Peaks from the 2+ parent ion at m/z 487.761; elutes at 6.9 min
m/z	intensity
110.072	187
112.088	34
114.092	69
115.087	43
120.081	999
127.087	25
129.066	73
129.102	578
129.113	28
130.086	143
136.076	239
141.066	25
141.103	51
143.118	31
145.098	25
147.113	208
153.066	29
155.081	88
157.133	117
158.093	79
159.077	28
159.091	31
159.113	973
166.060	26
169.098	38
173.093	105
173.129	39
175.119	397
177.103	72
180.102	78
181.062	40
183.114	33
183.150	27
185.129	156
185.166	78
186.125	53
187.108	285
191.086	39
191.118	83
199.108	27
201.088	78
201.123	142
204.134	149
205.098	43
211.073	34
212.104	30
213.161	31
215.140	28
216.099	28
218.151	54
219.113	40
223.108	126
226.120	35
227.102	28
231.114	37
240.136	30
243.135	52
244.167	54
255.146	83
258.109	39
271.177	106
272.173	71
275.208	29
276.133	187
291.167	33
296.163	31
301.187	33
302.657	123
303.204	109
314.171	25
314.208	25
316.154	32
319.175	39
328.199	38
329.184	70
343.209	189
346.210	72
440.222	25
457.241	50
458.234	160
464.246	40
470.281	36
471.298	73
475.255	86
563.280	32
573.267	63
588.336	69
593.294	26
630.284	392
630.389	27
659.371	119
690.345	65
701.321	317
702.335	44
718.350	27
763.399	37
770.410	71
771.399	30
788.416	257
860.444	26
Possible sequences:
  SVEALEQAK: 0.99
Modified residues: none
Formula: C41H71N11O16
Calculated mass: 973.5080 Da
Explained intensity: 33%
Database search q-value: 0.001
From protein: Adenylosuccinate lyase (LOC100825138, I1H648)
Annotation: 147.113 y1, 218.151 y2, 346.210 y3, 475.255 y4, 588.336 y5, 659.371 y6, 788.416 y7, 187.108 b2, 316.154 b3, 129.102 y1-H2O, 130.086 y1-NH3, 201.123 y2-NH3, 328.199 y3-H2O, 329.184 y3-NH3, 457.241 y4-H2O, 770.410 y7-H2O, 771.399 y7-NH3, 169.098 b2-H2O, 159.113 a2, 296.163 EAL-H2O internal, 314.171 EAL internal

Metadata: Derived from Brachypodium distachyon. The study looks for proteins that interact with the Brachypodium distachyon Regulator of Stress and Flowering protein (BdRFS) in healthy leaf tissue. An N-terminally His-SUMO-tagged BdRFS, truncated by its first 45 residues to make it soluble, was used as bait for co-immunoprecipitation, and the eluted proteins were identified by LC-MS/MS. Sample conditions: material: leaf; health: healthy; extract: co-immunoprecipitation eluate, in-gel trypsin digest. Proteolysis: trypsin. Tandem mass spectra were obtained on Q Exactive HF by means of HCD fragmentation.